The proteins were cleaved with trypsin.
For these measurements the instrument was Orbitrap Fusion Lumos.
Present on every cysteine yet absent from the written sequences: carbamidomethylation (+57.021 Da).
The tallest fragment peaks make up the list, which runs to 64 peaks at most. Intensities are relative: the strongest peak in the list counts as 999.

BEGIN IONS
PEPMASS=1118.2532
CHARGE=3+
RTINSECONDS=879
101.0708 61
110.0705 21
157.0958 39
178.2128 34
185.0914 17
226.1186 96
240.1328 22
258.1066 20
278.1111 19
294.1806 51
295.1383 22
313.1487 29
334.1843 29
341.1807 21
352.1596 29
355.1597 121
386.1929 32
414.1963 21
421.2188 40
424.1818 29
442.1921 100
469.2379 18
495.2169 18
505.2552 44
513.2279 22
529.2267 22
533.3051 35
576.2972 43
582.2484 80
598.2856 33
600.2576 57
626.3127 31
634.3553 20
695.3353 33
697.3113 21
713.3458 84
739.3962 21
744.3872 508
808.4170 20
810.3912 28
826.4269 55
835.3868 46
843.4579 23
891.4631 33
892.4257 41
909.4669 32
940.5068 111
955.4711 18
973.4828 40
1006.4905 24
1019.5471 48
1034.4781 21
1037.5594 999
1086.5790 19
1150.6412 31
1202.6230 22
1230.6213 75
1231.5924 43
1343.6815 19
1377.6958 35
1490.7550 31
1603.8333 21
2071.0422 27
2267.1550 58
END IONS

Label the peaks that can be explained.
ion	m/z
y4	505.2552
y5 +A	576.2972
y7 +PA	744.3872
y8 +V	843.4579
y9 +P	940.5068
y10 +P	1037.5594
y11 +L	1150.6412
y20	2071.0422
y22 +PV	2267.1550
b2 +SP	185.0914
b3 +Q	313.1487
b4 +E	442.1921
b5 +S	529.2267
b6 +A	600.2576
b7 +L	713.3458
b8 +L	826.4269
b10 +FI	1086.5790
b15	1603.8333
y10-H2O	1019.5471
b3-H2O	295.1383
b4-H2O	424.1818
b6-H2O	582.2484
b7-H2O	695.3353
b8-H2O	808.4170
a2	157.0958
a4	414.1963
int PQ	226.1186
int PAA	240.1328
int QE	258.1066
int PPV	294.1806
int PVH	334.1843
int PAAT	341.1807
int PQE	355.1597
int PVHS	421.2188
int PAATQ	469.2379
int PQESA	513.2279
int PQLPP	533.3051
int PAATQE	598.2856
int PQESAL	626.3127
Imm-Q	101.0708
Imm-H	110.0705

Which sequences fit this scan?
SPQESALLFIPVHSPSTEGPQLPPVPAATQEK (secure)